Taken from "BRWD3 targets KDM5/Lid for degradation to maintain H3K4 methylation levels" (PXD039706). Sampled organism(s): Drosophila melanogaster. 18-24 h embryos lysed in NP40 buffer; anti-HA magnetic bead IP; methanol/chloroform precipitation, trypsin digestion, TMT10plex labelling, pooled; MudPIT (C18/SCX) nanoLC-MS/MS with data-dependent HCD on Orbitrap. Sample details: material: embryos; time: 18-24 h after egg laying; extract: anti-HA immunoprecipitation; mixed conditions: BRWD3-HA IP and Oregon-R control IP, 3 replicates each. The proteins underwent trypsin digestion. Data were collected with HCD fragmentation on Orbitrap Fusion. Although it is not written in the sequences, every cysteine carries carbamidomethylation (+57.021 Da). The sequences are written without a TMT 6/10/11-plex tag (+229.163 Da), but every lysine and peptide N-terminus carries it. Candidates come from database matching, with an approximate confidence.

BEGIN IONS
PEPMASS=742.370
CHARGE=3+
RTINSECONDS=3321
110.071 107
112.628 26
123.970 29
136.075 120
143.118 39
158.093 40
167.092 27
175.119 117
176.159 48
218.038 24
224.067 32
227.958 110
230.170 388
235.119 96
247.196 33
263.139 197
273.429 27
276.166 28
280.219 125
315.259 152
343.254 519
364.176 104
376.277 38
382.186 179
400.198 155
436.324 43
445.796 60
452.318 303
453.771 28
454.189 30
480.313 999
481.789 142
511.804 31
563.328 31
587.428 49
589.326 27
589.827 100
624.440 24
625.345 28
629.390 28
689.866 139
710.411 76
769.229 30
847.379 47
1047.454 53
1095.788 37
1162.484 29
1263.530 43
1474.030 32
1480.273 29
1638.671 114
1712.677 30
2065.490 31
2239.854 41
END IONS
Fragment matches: y1 +R 175.12, y2 +T 276.17, y6 847.38, y8 +AE 1047.45, y9 +D 1162.48, y10 +T 1263.53, y13 +PYD 1638.67, b1 +K 587.43, b4^2+ +PYD 481.79, b6^2+ +TD 589.83, b7^2+ +A 625.35, b8^2+ +E 689.87, y1-NH3 158.09, Imm-Y 136.08, cleaved tag 230.17
Shortlist:
1. KPYDTDAEYMNYTR	99%
Modified residues: only the fixed ones; Theoretical neutral mass: 2224.0876 Da; Matched intensity: 27%; Protein: Protein flightless-1 (fliI, Q24020); Location: 1140-1153; Taxon: Drosophila melanogaster; Neutral mass: 2224.088 Da; Stretches of unproven order: P2-D4, Y9-Y12